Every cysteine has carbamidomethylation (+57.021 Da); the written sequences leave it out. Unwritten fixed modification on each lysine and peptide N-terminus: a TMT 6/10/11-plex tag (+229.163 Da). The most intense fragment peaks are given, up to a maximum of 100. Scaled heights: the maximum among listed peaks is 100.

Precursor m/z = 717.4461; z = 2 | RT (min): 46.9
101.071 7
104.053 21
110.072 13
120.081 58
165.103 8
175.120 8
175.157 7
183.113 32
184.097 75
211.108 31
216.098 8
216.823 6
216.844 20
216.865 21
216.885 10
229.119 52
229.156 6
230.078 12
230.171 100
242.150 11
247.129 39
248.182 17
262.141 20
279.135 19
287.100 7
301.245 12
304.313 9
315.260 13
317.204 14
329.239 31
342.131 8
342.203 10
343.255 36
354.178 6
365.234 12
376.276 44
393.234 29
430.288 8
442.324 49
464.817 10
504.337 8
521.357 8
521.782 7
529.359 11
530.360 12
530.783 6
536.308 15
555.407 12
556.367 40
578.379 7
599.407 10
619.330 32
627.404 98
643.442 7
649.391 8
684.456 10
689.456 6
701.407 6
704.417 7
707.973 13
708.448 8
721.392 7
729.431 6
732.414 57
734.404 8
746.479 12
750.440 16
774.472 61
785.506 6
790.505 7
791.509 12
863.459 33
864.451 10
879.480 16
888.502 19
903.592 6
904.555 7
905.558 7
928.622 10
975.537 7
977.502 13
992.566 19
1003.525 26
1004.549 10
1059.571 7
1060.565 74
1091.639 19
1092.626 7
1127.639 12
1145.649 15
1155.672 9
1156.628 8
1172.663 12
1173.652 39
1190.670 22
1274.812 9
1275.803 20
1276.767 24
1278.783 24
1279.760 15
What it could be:
1. LVLETLCK	99%
Modifications: only the fixed ones; Chemical formula: C59[13C]8H118N12[15N]2O17S; Precursor error: +3.3 ppm; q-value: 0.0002; Precursor neutral mass: 1432.878 Da; Stretches of unproven order: none
Annotated peaks: 230.171 is intact tag; 442.324 is b(2); 376.276 is y(1); 343.255 is b(1); 1091.639 is y(7); 992.566 is y(6); 750.440 is y(4); 879.480 is y(5); 536.308 is y(2); 315.260 is a(1); 555.407 is b(3); 684.456 is b(4); 649.391 is y(3); 975.537 is y(6)-17; 785.506 is b(5)

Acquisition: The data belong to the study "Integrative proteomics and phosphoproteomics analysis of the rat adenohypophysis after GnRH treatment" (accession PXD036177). Organism: Rattus norvegicus. The sample: material: adenohypophysis; multiplexed conditions: negative control and GnRH (gonadorelin) treated. Enzyme used for proteolysis: trypsin. Fragment spectra were generated by HCD and measured on Q Exactive HF.